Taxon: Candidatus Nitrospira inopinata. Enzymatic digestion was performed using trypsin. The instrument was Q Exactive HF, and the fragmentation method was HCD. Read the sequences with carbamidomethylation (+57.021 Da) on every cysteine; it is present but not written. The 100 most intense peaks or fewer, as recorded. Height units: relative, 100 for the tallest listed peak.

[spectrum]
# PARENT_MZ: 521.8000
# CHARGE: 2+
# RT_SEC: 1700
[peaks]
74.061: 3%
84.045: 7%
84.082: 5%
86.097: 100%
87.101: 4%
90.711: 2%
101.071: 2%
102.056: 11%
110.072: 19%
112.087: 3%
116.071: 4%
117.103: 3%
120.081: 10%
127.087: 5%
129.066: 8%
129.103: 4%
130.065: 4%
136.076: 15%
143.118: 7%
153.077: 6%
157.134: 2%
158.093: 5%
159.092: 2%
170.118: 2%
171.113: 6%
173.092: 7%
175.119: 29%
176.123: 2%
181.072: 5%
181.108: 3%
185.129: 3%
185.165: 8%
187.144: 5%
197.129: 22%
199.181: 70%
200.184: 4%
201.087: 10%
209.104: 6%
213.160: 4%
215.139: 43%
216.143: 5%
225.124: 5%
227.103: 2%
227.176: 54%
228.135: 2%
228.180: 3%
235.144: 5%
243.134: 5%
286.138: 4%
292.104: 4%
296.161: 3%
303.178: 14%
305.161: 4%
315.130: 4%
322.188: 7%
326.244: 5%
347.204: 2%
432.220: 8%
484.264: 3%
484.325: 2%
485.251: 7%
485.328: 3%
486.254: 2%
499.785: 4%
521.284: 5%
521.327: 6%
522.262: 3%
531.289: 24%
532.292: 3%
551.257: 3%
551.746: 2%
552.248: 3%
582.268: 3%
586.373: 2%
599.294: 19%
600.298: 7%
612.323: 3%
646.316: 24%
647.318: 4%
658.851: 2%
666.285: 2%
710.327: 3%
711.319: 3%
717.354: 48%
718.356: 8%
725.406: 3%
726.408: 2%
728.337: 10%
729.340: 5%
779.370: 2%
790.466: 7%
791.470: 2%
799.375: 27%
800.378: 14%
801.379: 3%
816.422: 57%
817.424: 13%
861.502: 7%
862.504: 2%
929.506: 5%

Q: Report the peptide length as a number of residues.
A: A total of 10 residues.

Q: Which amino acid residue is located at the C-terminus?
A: R (arginine).

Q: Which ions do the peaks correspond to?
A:
imm. E-H2O 84.045
imm. L/I 86.097
imm. L/I iso1 87.101
internal-GA-CO 101.071
imm. E 102.056
imm. R-NH3 112.087
internal-GA 129.066
internal-VA-CO 143.118
y1-NH3+ 158.093
internal-VA 171.113
y1+ 175.119
y1+ iso1 176.123
internal-LV-CO 185.165
a2+ 199.181
a2+ iso1 200.184
internal-LV 213.160
b2+ 227.176
b2+ iso1 228.180
internal-VAD 286.138
y3+ 303.178
b3+ 326.244
y4+ 432.220
y5+ 531.289
y5+ iso1 532.292
y6+ 646.316
y6+ iso1 647.318
y7+ 717.354
y7+ iso1 718.356
y8+ 816.422
y8+ iso1 817.424
y9+ 929.506

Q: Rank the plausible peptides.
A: LLVADVEGAR (confidence 99%)

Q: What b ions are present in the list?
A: b2 and b3.

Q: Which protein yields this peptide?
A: ACT domain-containing protein (NITINOP_2055, A0A0S4KRD6), residues 48 to 57.